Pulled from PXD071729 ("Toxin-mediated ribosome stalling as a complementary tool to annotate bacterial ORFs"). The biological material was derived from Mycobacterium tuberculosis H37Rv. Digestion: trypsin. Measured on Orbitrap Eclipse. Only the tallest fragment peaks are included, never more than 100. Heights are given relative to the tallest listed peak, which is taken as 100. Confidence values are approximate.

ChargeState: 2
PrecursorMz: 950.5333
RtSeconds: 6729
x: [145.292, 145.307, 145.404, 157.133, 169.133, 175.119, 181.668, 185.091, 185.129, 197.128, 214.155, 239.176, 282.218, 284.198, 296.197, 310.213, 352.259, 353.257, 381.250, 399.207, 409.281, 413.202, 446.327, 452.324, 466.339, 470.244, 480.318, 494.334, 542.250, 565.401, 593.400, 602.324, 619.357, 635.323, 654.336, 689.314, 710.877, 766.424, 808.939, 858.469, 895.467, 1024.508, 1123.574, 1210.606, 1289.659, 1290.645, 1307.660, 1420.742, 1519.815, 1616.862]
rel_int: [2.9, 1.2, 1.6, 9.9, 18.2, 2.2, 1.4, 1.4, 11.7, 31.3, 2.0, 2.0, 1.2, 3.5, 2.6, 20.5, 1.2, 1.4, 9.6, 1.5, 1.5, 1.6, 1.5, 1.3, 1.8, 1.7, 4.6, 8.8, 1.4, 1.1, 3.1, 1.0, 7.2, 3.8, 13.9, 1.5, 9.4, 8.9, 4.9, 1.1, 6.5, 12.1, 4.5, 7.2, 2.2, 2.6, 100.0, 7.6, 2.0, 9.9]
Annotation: {"175.119": "y1", "619.357": "y5", "766.424": "y6", "895.467": "y7", "1024.508": "y8", "1123.574": "y9", "1210.606": "y10", "1307.660": "y11", "654.336": "y11²⁺", "1420.742": "y12", "710.877": "y12²⁺", "1519.815": "y13", "1616.862": "y14", "808.939": "y14²⁺", "858.469": "y15²⁺", "185.129": "b2", "284.198": "b3", "381.250": "b4", "480.318": "b5", "593.400": "b6", "602.324": "y5-NH3", "1289.659": "y11-H2O", "1290.645": "y11-NH3", "157.133": "a2", "353.257": "a4", "452.324": "a5", "169.133": "int VP-CO", "185.091": "int PS", "197.128": "int VP", "296.197": "int VPV", "310.213": "int LVP", "409.281": "int LVPV", "413.202": "int PSVE", "689.314": "int PSVEEF"}
Best hit: ALVPVLPSVEEFPYAIR, probability 0.99
PTMs: none; Chemical formula: C91H142N20O24; Theoretical neutral mass: 1899.0506 Da; Precursor error: +0.8 ppm; Share of listed intensity explained: 90%; Bond coverage: 12 of 16; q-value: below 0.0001; Protein: Polyribonucleotide nucleotidyltransferase (pnp, P9WI57); Location: 441-457; Species: Mycobacterium tuberculosis; Observed mass: 1899.052 Da